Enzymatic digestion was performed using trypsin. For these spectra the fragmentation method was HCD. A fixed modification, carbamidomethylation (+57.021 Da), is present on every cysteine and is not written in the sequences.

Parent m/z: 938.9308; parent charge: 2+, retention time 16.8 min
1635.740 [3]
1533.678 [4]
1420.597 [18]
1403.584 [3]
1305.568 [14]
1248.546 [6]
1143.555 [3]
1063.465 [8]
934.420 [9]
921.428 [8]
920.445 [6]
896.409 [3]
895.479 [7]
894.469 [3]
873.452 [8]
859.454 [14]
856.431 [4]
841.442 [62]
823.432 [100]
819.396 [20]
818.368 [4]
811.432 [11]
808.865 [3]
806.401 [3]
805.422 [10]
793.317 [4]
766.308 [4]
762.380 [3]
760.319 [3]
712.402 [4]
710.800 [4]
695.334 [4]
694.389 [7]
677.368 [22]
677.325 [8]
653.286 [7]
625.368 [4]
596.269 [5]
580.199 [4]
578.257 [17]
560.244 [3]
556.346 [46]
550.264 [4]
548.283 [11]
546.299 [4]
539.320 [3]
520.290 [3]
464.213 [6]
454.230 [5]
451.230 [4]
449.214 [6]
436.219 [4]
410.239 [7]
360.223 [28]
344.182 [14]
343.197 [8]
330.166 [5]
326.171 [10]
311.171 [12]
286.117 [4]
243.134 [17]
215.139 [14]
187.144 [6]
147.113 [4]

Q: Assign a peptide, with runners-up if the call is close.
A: LETLDGGQEDGSEADRGK
Probability correct: 99%

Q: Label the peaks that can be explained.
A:
ion	m/z
y1	147.113
y5	546.299
y7	762.380
y8	819.396
y9	934.420
y10	1063.465
y11^2	596.269
y12	1248.546
y13	1305.568
y13^2	653.286
y14	1420.597
y14^2	710.800
y15	1533.678
b2	243.134
b3	344.182
y16-H2O^2	808.865
b3-H2O	326.171
a2	215.139
int(TLD)	330.166

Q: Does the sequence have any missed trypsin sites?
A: 1 missed: after R16.

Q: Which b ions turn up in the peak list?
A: b2 and b3.

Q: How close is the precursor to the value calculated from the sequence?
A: From the calculated m/z, 938.9296, an error of +1.3 ppm follows.